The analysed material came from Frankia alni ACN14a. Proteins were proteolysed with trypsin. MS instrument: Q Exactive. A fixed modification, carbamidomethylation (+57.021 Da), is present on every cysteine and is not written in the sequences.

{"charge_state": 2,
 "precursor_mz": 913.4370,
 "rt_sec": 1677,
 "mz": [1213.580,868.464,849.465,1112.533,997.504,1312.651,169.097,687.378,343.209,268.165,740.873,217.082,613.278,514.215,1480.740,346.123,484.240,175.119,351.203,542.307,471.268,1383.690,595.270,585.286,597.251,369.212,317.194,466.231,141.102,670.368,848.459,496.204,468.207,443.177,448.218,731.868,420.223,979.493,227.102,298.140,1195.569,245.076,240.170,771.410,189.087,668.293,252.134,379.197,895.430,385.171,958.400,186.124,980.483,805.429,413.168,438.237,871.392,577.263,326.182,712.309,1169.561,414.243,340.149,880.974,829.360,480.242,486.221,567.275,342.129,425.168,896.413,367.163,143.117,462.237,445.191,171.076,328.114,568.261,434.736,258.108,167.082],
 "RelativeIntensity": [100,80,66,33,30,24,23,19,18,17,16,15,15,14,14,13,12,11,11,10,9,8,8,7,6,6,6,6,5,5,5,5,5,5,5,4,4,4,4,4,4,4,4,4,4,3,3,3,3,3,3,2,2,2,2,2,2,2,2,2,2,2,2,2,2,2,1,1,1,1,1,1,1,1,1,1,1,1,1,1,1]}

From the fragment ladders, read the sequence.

The 2+ precursor at m/z 913.4370 corresponds to a neutral mass of 1824.859 Da.

Here is the y series, read from the C-terminus and starting from water plus a proton (19.018):
y1 175.119: +156.101 = R
y3 343.209: +168.090 = a mass that would fit A + P
y4 414.243: +71.034 = A
y5 471.268: +57.025 = G
y6 542.307: +71.039 = A
y(n) 670.368: +128.061 = a mass that would fit Q, or A + G
y(n) 771.410: +101.042 = T
y(n) 868.464: +97.054 = P
y(n) 997.504: +129.040 = E
y(n) 1112.533: +115.029 = D
y(n) 1213.580: +101.047 = T
y(n) 1312.651: +99.071 = V
y(n) 1383.690: +71.039 = A
y(n) 1480.740: +97.050 = P
From the last y ion up to MH+: 345.13 = a gap (residues unknown)

Stepping through the b ions from the N-terminus, beginning from a proton (1.007):
b2 217.082: +216.075 = a mass that would fit D + T, or E + S
b3 346.123: +129.041 = E
b4 443.177: +97.054 = P
b5 514.215: +71.038 = A
b6 613.278: +99.063 = V
b8 829.360: +216.082 = a mass that would fit D + T, or E + S
b9 958.400: +129.040 = E

Combined: {216.075}EPAVTDEPT{128.061}AGA{168.090}R. These steps give only the mass of each gap.

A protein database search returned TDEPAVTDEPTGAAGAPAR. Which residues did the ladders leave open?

216.075 = TD (calculated 216.075)
128.061 = GA (calculated 128.059)
168.090 = PA (calculated 168.090)
Its calculated mass is 1824.849 Da, and the precursor gives 1824.859.

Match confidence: probable, 90%
Fragment matches:
1213.580: y13
868.464: y10
1112.533: y12
997.504: y11
1312.651: y14
169.097: internal PA
343.209: y3
268.165: internal PAV
740.873: y16^2
217.082: b2
613.278: b6
514.215: b5
1480.740: y16
346.123: b3
484.240: internal PAVTD
175.119: y1
542.307: y6
471.268: y5
1383.690: y15
595.270: b6-18
585.286: a6
369.212: internal PAVT
141.102: internal PA-28
670.368: y8
496.204: b5-18
443.177: b4
731.868: y16-18^2
979.493: y11-18
227.102: internal EP
298.140: internal EPA
1195.569: y13-18
245.076: internal DE
771.410: y9
189.087: a2
385.171: internal EPTG
958.400: b9
980.483: y11-17
413.168: internal DEPA
326.182: y3-17
414.243: y4
829.360: b8
486.221: a5
342.129: internal DEP
425.168: b4-18
445.191: internal VTDE
328.114: b3-18
434.736: y10^2